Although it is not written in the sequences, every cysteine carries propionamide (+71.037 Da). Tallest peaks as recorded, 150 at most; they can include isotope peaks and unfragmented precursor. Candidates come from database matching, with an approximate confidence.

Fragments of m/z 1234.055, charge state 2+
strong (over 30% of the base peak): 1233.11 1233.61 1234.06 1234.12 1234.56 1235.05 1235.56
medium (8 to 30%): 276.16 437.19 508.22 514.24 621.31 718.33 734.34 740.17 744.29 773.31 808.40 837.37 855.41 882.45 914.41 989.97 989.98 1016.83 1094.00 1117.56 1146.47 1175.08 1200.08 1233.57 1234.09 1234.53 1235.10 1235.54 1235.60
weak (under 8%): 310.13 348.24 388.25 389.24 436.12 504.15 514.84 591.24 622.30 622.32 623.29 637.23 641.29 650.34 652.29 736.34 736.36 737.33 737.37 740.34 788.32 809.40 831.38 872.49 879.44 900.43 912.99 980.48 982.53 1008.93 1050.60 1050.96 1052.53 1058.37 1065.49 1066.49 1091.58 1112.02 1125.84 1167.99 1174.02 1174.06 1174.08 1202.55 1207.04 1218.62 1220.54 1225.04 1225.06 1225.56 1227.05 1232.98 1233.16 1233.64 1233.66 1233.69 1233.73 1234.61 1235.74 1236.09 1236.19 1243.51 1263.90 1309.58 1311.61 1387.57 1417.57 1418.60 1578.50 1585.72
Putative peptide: CYVALDFEQEM[Oxidation]ATAASSSSLEK
Conf.: 99%
Alternative assignments: none
Modifications: oxidation on M11; Chemical formula: C104H163N25O40S2; Theoretical neutral mass: 2466.0931 Da; Bond coverage: 11 of 21; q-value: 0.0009; Observed mass: 2466.095 Da; Peptide ends: one end was not made by the enzyme; Stretches of unproven order: C1-Y2, F7-A12, A15-S16, E21-K22
Ions assigned: y(2) at 276.16, a(2) at 310.13, y(3) at 389.24, b(3) at 437.19, b(4) at 508.22, b(5) at 621.31, y(6) at 650.34, b(6)-18 at 718.33, b(6) at 736.34, y(8) at 808.40, y(8) 13C at 809.40, y(9) at 879.44, y(10) at 980.48, y(20)(2+) at 1065.49, precursor-18(2+) at 1225.04, precursor(2+) at 1234.06, y(13)-18 at 1309.58

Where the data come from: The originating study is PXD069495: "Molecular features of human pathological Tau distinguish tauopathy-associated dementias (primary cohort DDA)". Source species: Homo sapiens. Experimental condition: material: cerebral cortex; clinical group: chronic traumatic encephalopathy; extract: sarkosyl-insoluble fraction. Peptides were generated by digestion with trypsin. MS/MS acquired on timsTOF Pro.